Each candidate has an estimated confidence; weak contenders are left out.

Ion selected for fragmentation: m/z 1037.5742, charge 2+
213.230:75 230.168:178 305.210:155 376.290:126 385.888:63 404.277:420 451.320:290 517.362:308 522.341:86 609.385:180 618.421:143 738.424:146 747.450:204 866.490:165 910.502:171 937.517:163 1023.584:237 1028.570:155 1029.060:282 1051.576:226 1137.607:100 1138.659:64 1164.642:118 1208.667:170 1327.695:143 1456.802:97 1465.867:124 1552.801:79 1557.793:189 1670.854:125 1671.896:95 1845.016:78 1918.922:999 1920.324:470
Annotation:
b1: 404.277
b2: 517.362
y1: 451.320
precursor-NH3(2+): 1029.060
b6: 1023.584
y7: 1051.576
b4: 747.450
y11: 1557.793
y3: 609.385
b5: 910.502
b8: 1208.667
y5: 866.490
y6: 937.517
precursor-H2O(2+): 1028.570
tag ion: 305.210
y4: 738.424
b3: 618.421
y9: 1327.695
a1: 376.290
y12: 1670.854
y8: 1164.642
b11: 1552.801
Shortlist:
- [+304.2071]-VITEYLNAQESAK[+304.2071] | 0.99
Modified residues: a TMTpro tag on the N-terminus and a TMTpro tag on K13; Mass error: -12.8 ppm; Explained intensity: 63%; Bond coverage: 12 of 12

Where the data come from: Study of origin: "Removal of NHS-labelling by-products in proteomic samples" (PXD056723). Organisms in this study: Homo sapiens and Bos taurus. Conditions of this sample: strain: Expi293; material: cell line tryptic peptides; treatment: Tris quench. Digest: trypsin. Peptides were fragmented with HCD and the spectra were recorded on Orbitrap Ascend.